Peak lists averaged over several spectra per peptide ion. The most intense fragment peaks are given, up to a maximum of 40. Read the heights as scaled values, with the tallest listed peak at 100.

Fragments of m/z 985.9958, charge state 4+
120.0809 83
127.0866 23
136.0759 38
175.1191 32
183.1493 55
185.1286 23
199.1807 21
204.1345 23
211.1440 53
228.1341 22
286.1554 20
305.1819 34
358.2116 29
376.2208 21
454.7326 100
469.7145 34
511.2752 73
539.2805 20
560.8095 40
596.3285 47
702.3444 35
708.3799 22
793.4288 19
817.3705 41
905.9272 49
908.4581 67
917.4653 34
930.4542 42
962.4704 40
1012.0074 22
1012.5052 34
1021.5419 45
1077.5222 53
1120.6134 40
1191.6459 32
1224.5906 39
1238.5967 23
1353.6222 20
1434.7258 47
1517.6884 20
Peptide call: RHDTIGIDLVAMC[+57.0215]VNDLVVQGAEPLFFLDYYATGK 99%
Source protein: Phosphoribosylformylglycinamidine cyclo-ligase (purM, P08178)
Species: Escherichia coli
Stretches of unproven order: R1-I7, M12-D16, V19-E23, P24-L25, G34-K35
Peak identities: 454.7326 (b8(2+)), 120.0809 (F immonium), 511.2752 (b9(2+)), 908.4581 (b8), 183.1493 (int PL-CO), 211.1440 (int PL), 1077.5222 (y9), 905.9272 (b16(2+)), 1434.7258 (y12), 596.3285 (b11(2+)), 1021.5419 (b9), 930.4542 (y8), 817.3705 (y7), 560.8095 (b10(2+)), 962.4704 (b17(2+)), 1120.6134 (b10), 1224.5906 (y10), 136.0759 (Y immonium), 702.3444 (y6), 1012.5052 (b18(2+)+i), 305.1819 (y3), 1191.6459 (b11), 358.2116 (y4-H2O), 204.1345 (y2), 1012.0074 (b18(2+)), 228.1341 (int VQ), 376.2208 (y4), 539.2805 (y5), 793.4288 (b7)

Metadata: Organism of origin: Escherichia coli. Precursors were fragmented using HCD.